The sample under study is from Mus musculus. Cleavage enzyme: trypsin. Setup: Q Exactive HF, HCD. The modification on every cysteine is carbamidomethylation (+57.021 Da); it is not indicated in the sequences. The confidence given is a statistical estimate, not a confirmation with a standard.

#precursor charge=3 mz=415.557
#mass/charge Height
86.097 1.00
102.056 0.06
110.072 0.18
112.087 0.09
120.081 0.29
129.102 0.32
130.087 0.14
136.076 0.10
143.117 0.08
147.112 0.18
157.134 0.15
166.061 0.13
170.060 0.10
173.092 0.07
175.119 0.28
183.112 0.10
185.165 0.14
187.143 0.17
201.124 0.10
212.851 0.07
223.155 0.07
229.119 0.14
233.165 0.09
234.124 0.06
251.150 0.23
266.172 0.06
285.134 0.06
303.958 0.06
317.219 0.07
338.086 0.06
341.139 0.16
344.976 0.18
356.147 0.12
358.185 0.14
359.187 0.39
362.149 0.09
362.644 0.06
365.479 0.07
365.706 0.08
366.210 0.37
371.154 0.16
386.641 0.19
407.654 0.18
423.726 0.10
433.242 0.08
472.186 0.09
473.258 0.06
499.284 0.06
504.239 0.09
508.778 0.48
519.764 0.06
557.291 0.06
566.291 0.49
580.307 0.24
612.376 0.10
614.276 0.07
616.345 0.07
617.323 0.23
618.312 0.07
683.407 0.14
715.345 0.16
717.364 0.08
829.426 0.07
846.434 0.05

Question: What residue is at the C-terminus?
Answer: R = arginine.

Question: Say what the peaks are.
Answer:
m/z 86.097: imm(L/I)
m/z 102.056: imm(E)
m/z 112.087: imm(R-NH3)
m/z 175.119: y1
m/z 201.124: a2
m/z 229.119: b2
m/z 266.172: y4^2+
m/z 366.210: y6^2+
m/z 423.726: y7^2+
m/z 473.258: y8^2+
m/z 508.778: y9^2+
m/z 557.291: y10-H2O^2+
m/z 566.291: y10^2+
m/z 846.434: y7

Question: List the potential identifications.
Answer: IDAVDAETVRR, very high

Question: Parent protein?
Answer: Mitochondrial-processing peptidase subunit beta (Pmpcb, Q9CXT8), residues 442 to 452.